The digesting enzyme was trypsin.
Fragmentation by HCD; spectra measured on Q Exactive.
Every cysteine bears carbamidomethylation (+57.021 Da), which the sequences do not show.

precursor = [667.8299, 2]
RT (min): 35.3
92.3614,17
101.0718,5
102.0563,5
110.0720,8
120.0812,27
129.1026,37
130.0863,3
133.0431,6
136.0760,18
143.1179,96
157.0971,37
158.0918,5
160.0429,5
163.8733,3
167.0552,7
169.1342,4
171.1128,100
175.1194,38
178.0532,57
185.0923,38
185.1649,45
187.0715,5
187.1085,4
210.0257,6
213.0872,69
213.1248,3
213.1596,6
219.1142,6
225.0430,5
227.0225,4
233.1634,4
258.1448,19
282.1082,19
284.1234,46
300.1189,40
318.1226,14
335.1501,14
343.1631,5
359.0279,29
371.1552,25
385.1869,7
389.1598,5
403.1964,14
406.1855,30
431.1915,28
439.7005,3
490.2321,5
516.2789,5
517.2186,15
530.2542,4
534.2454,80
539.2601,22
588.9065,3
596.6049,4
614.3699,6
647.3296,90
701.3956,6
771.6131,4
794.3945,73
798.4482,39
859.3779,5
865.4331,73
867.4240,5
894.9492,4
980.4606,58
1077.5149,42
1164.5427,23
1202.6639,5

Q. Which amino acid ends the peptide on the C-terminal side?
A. R = arginine.

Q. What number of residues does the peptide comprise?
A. It has 12 residues.

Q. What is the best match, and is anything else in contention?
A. AVSPDAFIQACR (prob. 99%)

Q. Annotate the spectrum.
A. 101.0718: Q immonium, 120.0812: F immonium, 133.0431: C(cam) immonium, 143.1179: a2, 157.0971: internal SP-CO, 158.0918: y1-NH3, 171.1128: b2, 175.1194: y1, 185.0923: internal SP, 187.0715: internal DA, 187.1085: internal VS, 213.0872: internal PD, 219.1142: internal AF, 258.1448: b3, 282.1082: internal SPD-H2O, 284.1234: internal PDA, 300.1189: internal SPD, 318.1226: y2-NH3, 335.1501: y2, 371.1552: internal SPDA, 389.1598: y3-NH3, 406.1855: y3, 431.1915: internal PDAF, 517.2186: y4-NH3, 530.2542: y9-H2O++, 534.2454: y4, 539.2601: y9++, 647.3296: y5, 794.3945: y6, 865.4331: y7, 980.4606: y8, 1077.5149: y9, 1164.5427: y10

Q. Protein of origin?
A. LOW QUALITY PROTEIN: intestinal mucin-like protein (LOC106597983, A0ABM3E201), residues 512 to 523.

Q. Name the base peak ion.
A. m/z 171.1128 is labelled b2, which refers to the first 2 residues (AV), charge 1+.